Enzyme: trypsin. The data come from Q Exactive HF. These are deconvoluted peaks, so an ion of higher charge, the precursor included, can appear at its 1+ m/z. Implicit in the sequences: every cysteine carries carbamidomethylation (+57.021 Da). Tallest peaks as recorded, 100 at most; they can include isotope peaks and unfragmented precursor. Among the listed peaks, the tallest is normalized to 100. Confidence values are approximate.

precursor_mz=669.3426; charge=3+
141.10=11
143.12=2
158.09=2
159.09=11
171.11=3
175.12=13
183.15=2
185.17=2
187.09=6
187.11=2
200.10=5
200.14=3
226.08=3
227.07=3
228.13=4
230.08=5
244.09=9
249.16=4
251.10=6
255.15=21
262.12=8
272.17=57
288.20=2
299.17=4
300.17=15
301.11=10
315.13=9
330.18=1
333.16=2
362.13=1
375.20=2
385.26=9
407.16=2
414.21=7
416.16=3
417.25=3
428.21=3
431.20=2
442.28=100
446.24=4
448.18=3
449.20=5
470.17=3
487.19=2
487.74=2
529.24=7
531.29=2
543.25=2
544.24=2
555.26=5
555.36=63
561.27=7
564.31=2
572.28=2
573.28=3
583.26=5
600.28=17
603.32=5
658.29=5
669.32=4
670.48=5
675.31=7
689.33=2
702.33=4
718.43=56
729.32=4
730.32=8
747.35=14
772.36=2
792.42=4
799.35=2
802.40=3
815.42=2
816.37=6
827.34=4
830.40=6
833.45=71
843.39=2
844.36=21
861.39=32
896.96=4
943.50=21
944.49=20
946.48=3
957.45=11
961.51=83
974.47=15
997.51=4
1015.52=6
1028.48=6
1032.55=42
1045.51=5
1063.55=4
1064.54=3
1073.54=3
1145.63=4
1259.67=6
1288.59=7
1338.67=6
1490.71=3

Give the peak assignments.
ion	m/z
y(1)+	175.12
y(2)+	272.17
y(3)+	385.26
y(4)+	442.28
y(5)+	555.36
y(6)+	718.43
y(7)+	833.45
y(8)+	961.51
y(9)+	1032.55
y(10)+	1145.63
y(11)+	1259.67
b(2)+	300.17
b(4)+	529.24
b(5)+	600.28
b(6)+	747.35
b(7)+	861.39
b(8)+	974.47
b(9)+	1045.51
b(11)+	1288.59
y(1)-NH3+	158.09
y(2)-NH3+	255.15
y(8)-H2O+	943.50
y(8)-NH3+	944.49
y(9)-NH3+	1015.52
y(10)-H2O++	564.31
b(5)-NH3+	583.26
b(6)-NH3+	730.32
b(7)-NH3+	844.36
b(8)-NH3+	957.45
b(9)-NH3+	1028.48
a(5)+	572.28
a(8)+	946.48
internal IG-CO	143.12
internal IG	171.11
internal AQ	200.10
internal NL-CO	200.14
internal NL	228.13
internal ND	230.08
internal QD	244.09
internal FN	262.12
internal NLA	299.17
internal NDA	301.11
internal AQD	315.13
internal AFN	333.16
internal FNL	375.20
internal QDY	407.16
internal WND	416.16
internal LAQD	428.21
internal AFNL	446.24
internal NDAF	448.18
internal WNDA	487.19
imm W	159.09

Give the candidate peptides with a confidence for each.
{"LWNDAFNLAQDYIGIPR": "99%"}

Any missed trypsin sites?
No.